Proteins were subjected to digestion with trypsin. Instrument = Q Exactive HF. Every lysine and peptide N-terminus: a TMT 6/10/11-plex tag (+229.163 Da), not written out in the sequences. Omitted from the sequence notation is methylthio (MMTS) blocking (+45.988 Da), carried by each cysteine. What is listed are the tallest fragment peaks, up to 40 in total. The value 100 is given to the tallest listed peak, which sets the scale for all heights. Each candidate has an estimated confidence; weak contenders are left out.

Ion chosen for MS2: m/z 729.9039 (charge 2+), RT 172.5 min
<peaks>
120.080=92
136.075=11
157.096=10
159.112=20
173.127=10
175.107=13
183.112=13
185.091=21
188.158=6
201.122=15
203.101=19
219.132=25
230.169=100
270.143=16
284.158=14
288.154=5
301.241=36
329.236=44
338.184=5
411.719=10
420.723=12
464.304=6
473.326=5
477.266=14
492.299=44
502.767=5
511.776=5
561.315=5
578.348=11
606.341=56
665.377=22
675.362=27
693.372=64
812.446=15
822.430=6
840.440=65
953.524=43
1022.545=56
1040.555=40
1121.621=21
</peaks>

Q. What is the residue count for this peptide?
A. 11 residues in total.

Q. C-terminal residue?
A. It is valine (V).

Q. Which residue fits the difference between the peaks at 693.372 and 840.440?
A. Measured gap 147.068 versus residue mass 147.068: a match to phenylalanine (F).

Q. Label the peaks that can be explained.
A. 219.132 [y2]; 329.236 [b1]; 492.299 [b2]; 606.341 [b3]; 693.372 [b4]; 840.440 [b5]; 953.524 [b6]; 1040.555 [b7]; 201.122 [y2-H2O]; 675.362 [b4-H2O]; 822.430 [b5-H2O]; 1022.545 [b7-H2O]; 1121.621 [b8-H2O]; 301.241 [a1]; 464.304 [a2]; 578.348 [a3]; 665.377 [a4]; 812.446 [a5]; 175.107 [int TT-CO]; 185.091 [int TT-H2O]; 203.101 [int TT]; 270.143 [int SVT-H2O]; 288.154 [int SVT]; 120.080 [F immonium]; 136.075 [Y immonium]; 230.169 [intact tag]

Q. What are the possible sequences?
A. VYNSFLSVTTV (confidence 99%)

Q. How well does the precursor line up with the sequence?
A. Compared with the calculated m/z (729.9057), the error amounts to -2.5 ppm.

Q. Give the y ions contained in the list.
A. y2.

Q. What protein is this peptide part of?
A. E3 ubiquitin-protein ligase PDZRN3 (Pdzrn3, Q69ZS0, Mus musculus), residues 1053 to 1063; the same sequence is also encoded elsewhere (other genes: 1).